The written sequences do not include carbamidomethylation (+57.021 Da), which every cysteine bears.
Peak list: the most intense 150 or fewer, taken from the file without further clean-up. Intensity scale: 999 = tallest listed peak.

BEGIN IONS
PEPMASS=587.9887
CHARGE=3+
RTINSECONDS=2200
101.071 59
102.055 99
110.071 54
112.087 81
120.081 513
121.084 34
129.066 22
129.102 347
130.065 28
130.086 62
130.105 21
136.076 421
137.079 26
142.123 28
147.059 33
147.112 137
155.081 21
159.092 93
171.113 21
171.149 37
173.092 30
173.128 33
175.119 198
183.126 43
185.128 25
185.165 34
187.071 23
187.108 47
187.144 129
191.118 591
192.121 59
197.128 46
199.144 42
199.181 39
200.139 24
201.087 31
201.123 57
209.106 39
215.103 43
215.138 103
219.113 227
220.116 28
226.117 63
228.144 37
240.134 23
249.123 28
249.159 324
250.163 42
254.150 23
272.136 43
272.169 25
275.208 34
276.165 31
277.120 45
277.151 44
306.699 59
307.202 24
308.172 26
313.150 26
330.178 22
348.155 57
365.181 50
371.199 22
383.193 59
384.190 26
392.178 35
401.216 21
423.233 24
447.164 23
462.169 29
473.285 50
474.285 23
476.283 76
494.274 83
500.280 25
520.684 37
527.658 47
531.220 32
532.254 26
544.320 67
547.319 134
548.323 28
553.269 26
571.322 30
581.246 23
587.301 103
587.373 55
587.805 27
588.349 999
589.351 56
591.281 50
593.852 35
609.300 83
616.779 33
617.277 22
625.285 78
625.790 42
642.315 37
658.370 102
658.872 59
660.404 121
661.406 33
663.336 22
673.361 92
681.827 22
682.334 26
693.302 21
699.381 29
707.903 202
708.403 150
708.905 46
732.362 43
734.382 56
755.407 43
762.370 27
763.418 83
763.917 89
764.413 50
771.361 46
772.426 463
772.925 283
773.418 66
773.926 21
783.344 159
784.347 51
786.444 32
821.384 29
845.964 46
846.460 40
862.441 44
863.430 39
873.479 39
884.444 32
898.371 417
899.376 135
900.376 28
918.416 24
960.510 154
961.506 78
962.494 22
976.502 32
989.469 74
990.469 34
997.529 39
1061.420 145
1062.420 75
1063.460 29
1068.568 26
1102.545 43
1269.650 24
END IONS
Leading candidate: AFEVERQELLASNKK
Match probability: 0.99
Mods: none; Elemental formula: C77H128N22O25; Matched intensity: 40%; Bond coverage: 12 of 14; Source protein: Dynein regulatory complex protein 1 (DRC1, Q96MC2); Organism: Homo sapiens
Fragment ions:
| m/z | ion |
|---|---|
| 101.071 | Q immonium |
| 102.055 | E immonium |
| 112.087 | R-NH3 immonium |
| 120.081 | F immonium |
| 121.084 | F immonium 13C |
| 129.102 | y1-H2O |
| 130.086 | y1-NH3 |
| 130.105 | y1-H2O 13C |
| 147.112 | y1 |
| 191.118 | a2 |
| 192.121 | a2 13C |
| 219.113 | b2 |
| 220.116 | b2 13C |
| 275.208 | y2 |
| 330.178 | int. SNK |
| 348.155 | b3 |
| 401.216 | int. ASNK |
| 476.283 | y4 |
| 547.319 | y5 |
| 548.323 | y5 13C |
| 593.852 | y10^2 |
| 658.370 | y11^2 |
| 658.872 | y11^2 13C |
| 660.404 | y6 |
| 661.406 | y6 13C |
| 707.903 | y12^2 |
| 708.403 | y12^2 13C |
| 708.905 | y12^2 13C2 |
| 732.362 | b6 |
| 763.418 | y13-H2O^2 |
| 763.917 | y13-NH3^2 |
| 764.413 | y13-NH3^2 13C |
| 772.426 | y13^2 |
| 772.925 | y13^2 13C |
| 845.964 | y14^2 |
| 846.460 | y14^2 13C |
| 989.469 | b8 |
| 990.469 | b8 13C |
| 1102.545 | b9 |
| 1269.650 | b11-NH3 |

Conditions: Derived from Homo sapiens. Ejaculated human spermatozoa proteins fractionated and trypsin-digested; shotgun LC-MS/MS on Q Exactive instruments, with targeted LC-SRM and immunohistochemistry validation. Sample conditions: material: ejaculated spermatozoa. The proteins were cleaved with trypsin. Fragmented by HCD.